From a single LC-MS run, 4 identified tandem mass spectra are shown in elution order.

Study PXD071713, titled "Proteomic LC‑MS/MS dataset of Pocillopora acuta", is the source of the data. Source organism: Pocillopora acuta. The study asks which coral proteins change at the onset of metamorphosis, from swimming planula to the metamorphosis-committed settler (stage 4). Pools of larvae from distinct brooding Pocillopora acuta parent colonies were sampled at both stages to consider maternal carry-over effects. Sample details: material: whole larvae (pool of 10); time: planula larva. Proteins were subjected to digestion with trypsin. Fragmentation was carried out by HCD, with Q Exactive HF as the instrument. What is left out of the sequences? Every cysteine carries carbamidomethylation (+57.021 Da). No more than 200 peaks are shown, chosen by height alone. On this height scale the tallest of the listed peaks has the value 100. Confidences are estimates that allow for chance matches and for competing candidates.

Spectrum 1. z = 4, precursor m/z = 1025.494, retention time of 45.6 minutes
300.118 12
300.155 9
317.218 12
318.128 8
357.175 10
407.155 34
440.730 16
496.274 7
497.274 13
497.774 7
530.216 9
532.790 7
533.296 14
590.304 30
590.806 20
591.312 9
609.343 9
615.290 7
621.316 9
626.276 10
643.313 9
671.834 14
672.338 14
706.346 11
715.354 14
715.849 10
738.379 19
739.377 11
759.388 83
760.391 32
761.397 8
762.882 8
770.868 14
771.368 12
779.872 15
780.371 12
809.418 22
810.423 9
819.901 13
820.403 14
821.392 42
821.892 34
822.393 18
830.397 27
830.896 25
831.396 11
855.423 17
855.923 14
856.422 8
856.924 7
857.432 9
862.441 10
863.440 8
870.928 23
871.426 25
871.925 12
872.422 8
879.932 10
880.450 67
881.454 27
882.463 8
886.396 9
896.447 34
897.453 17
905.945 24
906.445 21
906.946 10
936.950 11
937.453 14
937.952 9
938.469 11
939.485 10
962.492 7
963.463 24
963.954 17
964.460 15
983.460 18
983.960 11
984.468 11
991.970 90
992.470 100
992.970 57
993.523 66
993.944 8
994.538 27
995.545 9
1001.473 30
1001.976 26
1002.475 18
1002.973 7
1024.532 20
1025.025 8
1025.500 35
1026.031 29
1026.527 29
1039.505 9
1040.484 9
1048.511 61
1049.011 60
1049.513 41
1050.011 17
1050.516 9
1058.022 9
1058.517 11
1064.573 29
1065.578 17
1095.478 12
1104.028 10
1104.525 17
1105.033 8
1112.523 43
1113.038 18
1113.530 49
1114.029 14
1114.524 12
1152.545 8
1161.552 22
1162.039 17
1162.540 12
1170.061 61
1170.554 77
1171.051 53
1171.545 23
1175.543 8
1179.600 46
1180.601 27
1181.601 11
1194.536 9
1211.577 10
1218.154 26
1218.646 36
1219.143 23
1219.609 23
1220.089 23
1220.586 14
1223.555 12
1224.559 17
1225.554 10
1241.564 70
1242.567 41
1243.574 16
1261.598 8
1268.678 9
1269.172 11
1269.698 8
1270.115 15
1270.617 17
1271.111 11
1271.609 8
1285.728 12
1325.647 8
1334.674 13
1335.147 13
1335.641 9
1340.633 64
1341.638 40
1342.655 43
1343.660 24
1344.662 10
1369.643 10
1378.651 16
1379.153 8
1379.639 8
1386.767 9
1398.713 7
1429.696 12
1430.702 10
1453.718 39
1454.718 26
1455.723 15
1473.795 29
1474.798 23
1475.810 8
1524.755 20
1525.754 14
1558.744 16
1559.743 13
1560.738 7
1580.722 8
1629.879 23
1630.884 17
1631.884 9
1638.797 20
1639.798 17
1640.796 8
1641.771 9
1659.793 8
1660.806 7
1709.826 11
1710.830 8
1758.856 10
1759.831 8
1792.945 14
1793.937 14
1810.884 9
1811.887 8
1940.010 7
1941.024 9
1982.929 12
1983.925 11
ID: KHETLEAAIADYSETVNELGDTANALVESEHPESEAVK selected as M+2
P(correct): 99%
Matched intensity: 75%
Bonds covered: 29 of 37
Observed mass: 4097.947 Da (M+2 peak)
What each peak is:
y3: 317.218
y5: 533.296
y7: 759.388
y8: 896.447
y10: 1112.523
y11: 1241.564
y12: 1340.633
y13: 1453.718
y14: 1524.755
y14++: 762.882
y15: 1638.797
y15++: 819.901
y16: 1709.826
y16++: 855.423
y17: 1810.884
y17++: 905.945
y18++: 963.463
y19: 1982.929
y19++: 991.970
y20++: 1048.511
y22++: 1170.061
y24++: 1270.115
y37++++: 992.970
b5: 609.343
b6: 738.379
b7: 809.418
b8: 880.450
b8++: 440.730
b9++: 497.274
b10: 1064.573
b10++: 532.790
b11: 1179.600
b11++: 590.304
b12: 1342.655
b12++: 671.834
b13: 1429.696
b13++: 715.354
b14: 1558.744
b14++: 779.872
b15: 1659.793
b15++: 830.397
b16: 1758.856
b16++: 879.932
b17++: 936.950
b18++: 1001.473
b19++: 1058.022
b31+++: 1113.530
y11-H2O: 1223.555
y19-NH3++: 983.460
y20-H2O++: 1039.505
y21-H2O++: 1104.028
y21-NH3++: 1104.525
y22-NH3++: 1161.552
y24-NH3++: 1261.598
y26-NH3++: 1369.643
b8-H2O: 862.441
b12-NH3: 1325.647
b13-H2O++: 706.346
b14-H2O++: 770.868
b15-H2O: 1641.771
b15-H2O++: 821.392
b16-H2O++: 870.928
internal SET-H2O: 300.118
internal IAD: 300.155
internal SET: 318.128
internal NEL: 357.175
b9++ isotope: 497.774
b11++ isotope: 590.806
b11++ 2nd isotope: 591.312
b12++ isotope: 672.338
b13++ isotope: 715.849
b6 isotope: 739.377
y7 isotope: 760.391
y7 2nd isotope: 761.397
b14-H2O++ isotope: 771.368
b14++ isotope: 780.371
b7 isotope: 810.423
y15++ isotope: 820.403
b15-H2O++ isotope: 821.892
b15-H2O++ 2nd isotope: 822.393
b15++ isotope: 830.896
b15++ 2nd isotope: 831.396
y16++ isotope: 855.923
y16++ 2nd isotope: 856.422
y16++ 3rd isotope: 856.924
b8-H2O isotope: 863.440
b16-H2O++ isotope: 871.426
b16-H2O++ 2nd isotope: 871.925
b16-H2O++ 3rd isotope: 872.422
b8 isotope: 881.454
b8 2nd isotope: 882.463
y8 isotope: 897.453
y17++ isotope: 906.445
y17++ 2nd isotope: 906.946
b17++ isotope: 937.453
b17++ 2nd isotope: 937.952
y19-NH3++ isotope: 983.960
y19-NH3++ 2nd isotope: 984.468
y19++ isotope: 992.470
b18++ isotope: 1001.976
b18++ 2nd isotope: 1002.475
b18++ 3rd isotope: 1002.973
y20++ isotope: 1049.011
y20++ 2nd isotope: 1049.513
y20++ 3rd isotope: 1050.011
b19++ isotope: 1058.517
b10 isotope: 1065.578
y21-NH3++ isotope: 1105.033
y22++ isotope: 1170.554
y22++ 2nd isotope: 1171.051
y22++ 3rd isotope: 1171.545
b11 isotope: 1180.601
b11 2nd isotope: 1181.601
y11-H2O isotope: 1224.559
y11-H2O 2nd isotope: 1225.554
y11 isotope: 1242.567
y11 2nd isotope: 1243.574
y24++ isotope: 1270.617
y24++ 2nd isotope: 1271.111
y24++ 3rd isotope: 1271.609
y12 isotope: 1341.638
b12 isotope: 1343.660
b12 2nd isotope: 1344.662
b13 isotope: 1430.702
y13 isotope: 1454.718
y13 2nd isotope: 1455.723
y14 isotope: 1525.754
b14 isotope: 1559.743
b14 2nd isotope: 1560.738
y15 isotope: 1639.798
y15 2nd isotope: 1640.796
b15 isotope: 1660.806
y16 isotope: 1710.830
y17 isotope: 1811.887
y19 isotope: 1983.925

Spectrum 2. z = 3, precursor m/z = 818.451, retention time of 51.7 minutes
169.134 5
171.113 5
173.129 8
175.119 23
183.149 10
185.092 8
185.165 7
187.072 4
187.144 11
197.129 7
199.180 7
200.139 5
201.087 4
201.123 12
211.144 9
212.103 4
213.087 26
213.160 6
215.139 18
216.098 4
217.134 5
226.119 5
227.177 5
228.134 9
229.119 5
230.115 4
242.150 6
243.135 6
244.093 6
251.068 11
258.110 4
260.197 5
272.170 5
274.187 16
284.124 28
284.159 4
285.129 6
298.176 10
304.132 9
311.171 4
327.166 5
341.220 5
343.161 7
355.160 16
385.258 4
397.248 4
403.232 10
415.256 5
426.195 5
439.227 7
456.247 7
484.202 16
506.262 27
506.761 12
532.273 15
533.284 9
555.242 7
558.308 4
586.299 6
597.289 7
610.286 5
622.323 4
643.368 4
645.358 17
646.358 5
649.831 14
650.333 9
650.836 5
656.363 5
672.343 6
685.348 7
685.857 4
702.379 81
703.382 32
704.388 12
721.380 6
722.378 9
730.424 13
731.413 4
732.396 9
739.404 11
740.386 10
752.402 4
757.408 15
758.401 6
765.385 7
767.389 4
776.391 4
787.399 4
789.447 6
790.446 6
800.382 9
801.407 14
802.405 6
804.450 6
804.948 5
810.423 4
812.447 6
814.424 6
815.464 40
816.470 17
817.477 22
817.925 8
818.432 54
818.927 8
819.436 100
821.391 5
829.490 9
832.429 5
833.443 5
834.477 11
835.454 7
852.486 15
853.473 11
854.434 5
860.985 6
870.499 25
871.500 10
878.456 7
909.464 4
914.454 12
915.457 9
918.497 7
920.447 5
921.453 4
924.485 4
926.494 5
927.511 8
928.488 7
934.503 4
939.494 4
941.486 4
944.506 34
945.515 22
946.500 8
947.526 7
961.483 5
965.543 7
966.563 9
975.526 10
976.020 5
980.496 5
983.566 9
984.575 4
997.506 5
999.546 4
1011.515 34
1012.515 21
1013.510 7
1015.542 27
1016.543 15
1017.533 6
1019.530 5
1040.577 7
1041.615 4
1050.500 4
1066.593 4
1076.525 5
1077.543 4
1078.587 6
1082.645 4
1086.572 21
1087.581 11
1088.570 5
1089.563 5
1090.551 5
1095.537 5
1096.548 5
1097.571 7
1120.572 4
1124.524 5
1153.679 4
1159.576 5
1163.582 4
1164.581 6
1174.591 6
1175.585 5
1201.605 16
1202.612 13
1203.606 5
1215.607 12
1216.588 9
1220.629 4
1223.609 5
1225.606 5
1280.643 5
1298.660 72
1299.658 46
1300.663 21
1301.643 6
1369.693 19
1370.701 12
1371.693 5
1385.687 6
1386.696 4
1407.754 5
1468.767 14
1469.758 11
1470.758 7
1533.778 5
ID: ITTVLDNLIVAPDAAELGLEEVR selected as M+2
P(correct): 99%
Matched intensity: 53%
Bonds covered: 19 of 22
Observed mass: 2452.331 Da (M+2 peak)
What each peak is:
y1: 175.119
y2: 274.187
y3: 403.232
y4: 532.273
y5: 645.358
y6: 702.379
y7: 815.464
y8: 944.506
y9: 1015.542
y10: 1086.572
y11: 1201.605
y12: 1298.660
y12++: 649.831
y13: 1369.693
y13++: 685.348
y14: 1468.767
b2: 215.139
b4: 415.256
b6: 643.368
b7: 757.408
b8: 870.499
b10: 1082.645
b11: 1153.679
y8-H2O: 926.494
y12-H2O: 1280.643
b2-H2O: 197.129
b3-H2O: 298.176
b4-H2O: 397.248
b7-H2O: 739.404
b7-NH3: 740.386
b8-H2O: 852.486
b8-NH3: 853.473
a2: 187.144
internal VA: 171.113
internal TV-CO: 173.129
internal PD-CO: 185.092
internal VL-CO: 185.165
internal DA: 187.072
internal LI-CO: 199.180
internal NL-CO: 200.139
internal AE: 201.087
internal TV: 201.123
internal PD: 213.087
internal VL: 213.160
internal LI: 227.177
internal NL: 228.134
internal LD: 229.119
internal EL: 243.135
internal DAA: 258.110
internal APD: 284.124
internal NLI: 341.220
internal LDN: 343.161
internal APDA: 355.160
internal LDNL: 456.247
internal PDAAE: 484.202
internal PDAAEL: 597.289
internal APD isotope: 285.129
y5 isotope: 646.358
y12++ isotope: 650.333
y12++ 2nd isotope: 650.836
y6 isotope: 703.382
y6 2nd isotope: 704.388
y7 isotope: 816.470
y7 2nd isotope: 817.477
b8 isotope: 871.500
y8 isotope: 945.515
y9 isotope: 1016.543
y10 isotope: 1087.581
y11 isotope: 1202.612
y11 2nd isotope: 1203.606
y12 isotope: 1299.658
y12 2nd isotope: 1300.663
y13 isotope: 1370.701
y13 2nd isotope: 1371.693
y14 isotope: 1469.758
y14 2nd isotope: 1470.758

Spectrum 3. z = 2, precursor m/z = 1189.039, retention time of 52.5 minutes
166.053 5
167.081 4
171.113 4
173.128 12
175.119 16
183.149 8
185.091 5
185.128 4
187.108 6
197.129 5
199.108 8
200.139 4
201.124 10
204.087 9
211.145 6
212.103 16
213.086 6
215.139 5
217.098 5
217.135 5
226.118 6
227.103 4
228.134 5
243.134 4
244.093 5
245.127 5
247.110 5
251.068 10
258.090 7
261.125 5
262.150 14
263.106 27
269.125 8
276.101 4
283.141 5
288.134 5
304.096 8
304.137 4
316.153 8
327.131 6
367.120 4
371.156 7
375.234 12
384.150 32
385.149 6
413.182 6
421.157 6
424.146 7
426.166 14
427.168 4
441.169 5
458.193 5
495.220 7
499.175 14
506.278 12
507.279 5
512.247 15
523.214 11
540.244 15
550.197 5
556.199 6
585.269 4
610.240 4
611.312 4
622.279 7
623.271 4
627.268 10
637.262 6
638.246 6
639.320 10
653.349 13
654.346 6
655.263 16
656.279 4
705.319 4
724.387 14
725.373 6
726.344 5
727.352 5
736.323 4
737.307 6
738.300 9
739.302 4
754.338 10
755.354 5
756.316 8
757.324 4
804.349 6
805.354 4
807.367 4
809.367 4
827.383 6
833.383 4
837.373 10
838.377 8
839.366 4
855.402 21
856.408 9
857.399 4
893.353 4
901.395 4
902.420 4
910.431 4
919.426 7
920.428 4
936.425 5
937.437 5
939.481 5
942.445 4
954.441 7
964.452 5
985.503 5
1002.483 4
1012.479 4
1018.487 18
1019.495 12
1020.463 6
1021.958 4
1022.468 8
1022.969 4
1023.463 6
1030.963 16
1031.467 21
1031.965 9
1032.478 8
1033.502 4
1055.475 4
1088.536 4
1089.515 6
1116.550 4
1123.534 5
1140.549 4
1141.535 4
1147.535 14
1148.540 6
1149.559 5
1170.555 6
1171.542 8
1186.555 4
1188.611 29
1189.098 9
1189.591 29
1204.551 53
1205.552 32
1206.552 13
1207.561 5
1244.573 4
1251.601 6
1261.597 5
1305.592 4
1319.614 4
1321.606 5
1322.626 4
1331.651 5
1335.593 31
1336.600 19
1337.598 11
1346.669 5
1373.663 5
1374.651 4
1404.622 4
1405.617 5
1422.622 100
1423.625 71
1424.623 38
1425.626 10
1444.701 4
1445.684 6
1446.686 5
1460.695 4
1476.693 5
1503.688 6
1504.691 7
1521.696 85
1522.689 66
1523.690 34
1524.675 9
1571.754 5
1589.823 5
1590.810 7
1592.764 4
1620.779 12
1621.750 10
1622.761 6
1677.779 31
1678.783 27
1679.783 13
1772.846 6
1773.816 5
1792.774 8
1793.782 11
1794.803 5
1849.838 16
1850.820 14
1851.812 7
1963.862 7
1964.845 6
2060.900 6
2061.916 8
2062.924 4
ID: TVDPNGDGVVSMGEYMAFMISR selected as M+1
P(correct): 99%
Matched intensity: 59%
Bonds covered: 19 of 21
Observed mass: 2376.063 Da (M+1 peak)
What each peak is:
y1: 175.119
y2: 262.150
y3: 375.234
y4: 506.278
y5: 653.349
y6: 724.387
y8: 1018.487
y9: 1147.535
y10: 1204.551
y11: 1335.593
y12: 1422.622
y13: 1521.696
y14: 1620.779
y15: 1677.779
y16: 1792.774
y17: 1849.838
y18: 1963.862
y19: 2060.900
y19++: 1030.963
b2: 201.124
b3: 316.153
b8: 756.316
b9: 855.402
b10: 954.441
y2-NH3: 245.127
y10-H2O: 1186.555
y12-H2O: 1404.622
y12-NH3: 1405.617
y13-H2O: 1503.688
y13-NH3: 1504.691
y19-H2O++: 1021.958
y19-NH3++: 1022.468
b8-H2O: 738.300
b9-H2O: 837.373
b10-H2O: 936.425
a2: 173.128
internal DP-CO: 185.091
internal VS: 187.108
internal PN: 212.103
internal DP: 213.086
internal SMG-H2O: 258.090
internal PNG: 269.125
internal SMG: 276.101
internal DPN: 327.131
internal DPNG: 384.150
internal PNGDGV: 540.244
internal DPNG isotope: 385.149
y4 isotope: 507.279
b8-H2O isotope: 739.302
b8 isotope: 757.324
b9-H2O isotope: 838.377
b9 isotope: 856.408
y8 isotope: 1019.495
y19-NH3++ isotope: 1022.969
y19-NH3++ 2nd isotope: 1023.463
y19++ isotope: 1031.467
y19++ 2nd isotope: 1031.965
y9 isotope: 1148.540
y10 isotope: 1205.552
y10 2nd isotope: 1206.552
y10 3rd isotope: 1207.561
y11 isotope: 1336.600
y11 2nd isotope: 1337.598
y12 isotope: 1423.625
y12 2nd isotope: 1424.623
y12 3rd isotope: 1425.626
y13 isotope: 1522.689
y13 2nd isotope: 1523.690
y15 isotope: 1678.783
y15 2nd isotope: 1679.783
y16 isotope: 1793.782
y19 isotope: 2061.916
y19 2nd isotope: 2062.924

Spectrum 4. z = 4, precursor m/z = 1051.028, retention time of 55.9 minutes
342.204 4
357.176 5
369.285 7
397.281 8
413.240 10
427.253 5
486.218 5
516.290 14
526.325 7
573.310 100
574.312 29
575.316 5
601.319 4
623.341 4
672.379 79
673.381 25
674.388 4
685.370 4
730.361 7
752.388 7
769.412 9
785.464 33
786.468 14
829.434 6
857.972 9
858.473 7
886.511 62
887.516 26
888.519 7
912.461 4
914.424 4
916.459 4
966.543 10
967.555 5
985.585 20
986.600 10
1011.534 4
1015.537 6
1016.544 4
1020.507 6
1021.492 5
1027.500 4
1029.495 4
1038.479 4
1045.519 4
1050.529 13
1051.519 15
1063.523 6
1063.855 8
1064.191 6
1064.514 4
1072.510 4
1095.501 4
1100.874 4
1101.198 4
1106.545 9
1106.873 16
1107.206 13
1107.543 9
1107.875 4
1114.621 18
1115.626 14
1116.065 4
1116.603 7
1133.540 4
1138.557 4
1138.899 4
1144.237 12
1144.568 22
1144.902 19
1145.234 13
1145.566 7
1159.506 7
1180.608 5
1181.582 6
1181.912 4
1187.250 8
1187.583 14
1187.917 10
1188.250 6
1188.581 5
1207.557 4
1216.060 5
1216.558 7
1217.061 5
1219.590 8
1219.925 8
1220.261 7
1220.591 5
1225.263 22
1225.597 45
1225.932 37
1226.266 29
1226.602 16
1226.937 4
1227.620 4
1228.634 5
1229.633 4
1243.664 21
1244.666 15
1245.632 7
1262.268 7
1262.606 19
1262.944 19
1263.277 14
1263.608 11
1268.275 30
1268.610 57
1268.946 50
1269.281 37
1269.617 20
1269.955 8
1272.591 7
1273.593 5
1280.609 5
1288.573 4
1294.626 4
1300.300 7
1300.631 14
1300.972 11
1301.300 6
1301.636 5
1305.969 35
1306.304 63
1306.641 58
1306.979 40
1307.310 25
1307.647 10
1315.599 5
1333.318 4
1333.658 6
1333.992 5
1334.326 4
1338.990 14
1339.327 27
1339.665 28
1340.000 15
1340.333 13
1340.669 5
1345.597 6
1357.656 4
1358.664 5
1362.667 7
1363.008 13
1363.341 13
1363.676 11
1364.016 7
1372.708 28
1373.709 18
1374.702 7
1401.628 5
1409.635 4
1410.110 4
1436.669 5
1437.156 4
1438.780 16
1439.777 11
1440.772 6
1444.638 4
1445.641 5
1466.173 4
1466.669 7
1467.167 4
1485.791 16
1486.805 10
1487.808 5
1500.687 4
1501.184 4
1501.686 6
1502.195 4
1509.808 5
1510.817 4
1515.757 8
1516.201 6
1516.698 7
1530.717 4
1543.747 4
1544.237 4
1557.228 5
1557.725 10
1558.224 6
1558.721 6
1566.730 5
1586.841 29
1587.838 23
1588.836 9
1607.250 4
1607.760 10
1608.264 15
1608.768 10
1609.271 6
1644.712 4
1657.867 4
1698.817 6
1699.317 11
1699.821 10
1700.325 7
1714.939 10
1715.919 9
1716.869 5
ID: IAVLENELEETENRAEEAEESVKTLEEEVTLVGNNLR selected as M+2
P(correct): 98%
Matched intensity: 69%
Bonds covered: 23 of 36
Observed mass: 4200.083 Da (M+2 peak)
What each peak is:
y4: 516.290
y5: 573.310
y6: 672.379
y7: 785.464
y8: 886.511
y9: 985.585
y10: 1114.621
y11: 1243.664
y12: 1372.708
y13: 1485.791
y14: 1586.841
y15: 1714.939
y15++: 857.972
y18++: 1015.537
y27+++: 1020.507
y28+++: 1063.523
y29+++: 1106.545
y30+++: 1144.237
y31+++: 1187.250
y32+++: 1225.263
y33+++: 1268.275
y34+++: 1305.969
y35+++: 1338.990
y36+++: 1362.667
b4: 397.281
b5: 526.325
b7: 769.412
b9: 1011.534
b24++: 1357.656
b28++: 1607.760
b6-NH3: 623.341
b7-NH3: 752.388
b30-H2O++: 1698.817
a4: 369.285
precursor++++: 1050.529
internal VLE: 342.204
internal LEN: 357.176
internal AVLE: 413.240
internal LENE: 486.218
y5 isotope: 574.312
y5 2nd isotope: 575.316
y6 isotope: 673.381
y6 2nd isotope: 674.388
y7 isotope: 786.468
y15++ isotope: 858.473
y8 isotope: 887.516
y8 2nd isotope: 888.519
y28+++ isotope: 1063.855
y28+++ 2nd isotope: 1064.191
y29+++ isotope: 1106.873
y29+++ 2nd isotope: 1107.206
y29+++ 3rd isotope: 1107.543
y10 isotope: 1115.626
y30+++ isotope: 1144.568
y30+++ 2nd isotope: 1144.902
y30+++ 3rd isotope: 1145.234
y31+++ isotope: 1187.583
y31+++ 2nd isotope: 1187.917
y31+++ 3rd isotope: 1188.250
y32+++ isotope: 1225.597
y32+++ 2nd isotope: 1225.932
y32+++ 3rd isotope: 1226.266
y11 isotope: 1244.666
y33+++ isotope: 1268.610
y33+++ 2nd isotope: 1268.946
y33+++ 3rd isotope: 1269.281
y34+++ isotope: 1306.304
y34+++ 2nd isotope: 1306.641
y34+++ 3rd isotope: 1306.979
y35+++ isotope: 1339.327
y35+++ 2nd isotope: 1339.665
y35+++ 3rd isotope: 1340.000
y36+++ isotope: 1363.008
y36+++ 2nd isotope: 1363.341
y36+++ 3rd isotope: 1363.676
y12 isotope: 1373.709
y12 2nd isotope: 1374.702
y13 isotope: 1486.805
y13 2nd isotope: 1487.808
y14 isotope: 1587.838
y14 2nd isotope: 1588.836
b28++ isotope: 1608.264
b28++ 2nd isotope: 1608.768
b28++ 3rd isotope: 1609.271
b30-H2O++ isotope: 1699.317
b30-H2O++ 2nd isotope: 1699.821
b30-H2O++ 3rd isotope: 1700.325